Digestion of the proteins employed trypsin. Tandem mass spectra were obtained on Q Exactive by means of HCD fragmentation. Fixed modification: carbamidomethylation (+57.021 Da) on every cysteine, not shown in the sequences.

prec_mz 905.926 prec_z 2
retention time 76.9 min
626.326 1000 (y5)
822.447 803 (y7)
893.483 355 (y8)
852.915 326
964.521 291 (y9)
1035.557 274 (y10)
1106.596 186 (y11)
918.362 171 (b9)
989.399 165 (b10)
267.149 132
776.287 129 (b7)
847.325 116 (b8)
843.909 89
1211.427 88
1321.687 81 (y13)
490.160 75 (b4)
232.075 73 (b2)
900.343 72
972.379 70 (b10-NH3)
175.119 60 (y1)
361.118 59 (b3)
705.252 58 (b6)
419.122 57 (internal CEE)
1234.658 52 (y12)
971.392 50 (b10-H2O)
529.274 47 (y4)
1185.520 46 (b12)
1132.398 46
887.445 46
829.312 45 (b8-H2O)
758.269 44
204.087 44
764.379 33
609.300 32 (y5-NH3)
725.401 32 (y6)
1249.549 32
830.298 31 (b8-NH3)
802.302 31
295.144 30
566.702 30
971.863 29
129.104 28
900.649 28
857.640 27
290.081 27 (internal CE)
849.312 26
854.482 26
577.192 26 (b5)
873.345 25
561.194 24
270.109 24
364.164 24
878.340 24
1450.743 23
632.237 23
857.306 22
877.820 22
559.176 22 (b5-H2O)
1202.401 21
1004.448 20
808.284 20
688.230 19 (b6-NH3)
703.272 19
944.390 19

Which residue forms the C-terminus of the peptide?
R (arginine).

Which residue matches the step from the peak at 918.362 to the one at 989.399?
Between the peaks lies a gap of 71.037, matching alanine (A), for which the residue mass is 71.037.

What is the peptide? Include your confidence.
ACEESQAAAAPVPPQER
How sure: 99%

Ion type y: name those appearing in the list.
y1, y4, y5, y6, y7, y8, y9, y10, y11, y12 and y13.

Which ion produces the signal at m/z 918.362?
That's b9 at m/z 918.362, in other words the first 9 residues (ACEESQAAA), charge 1+.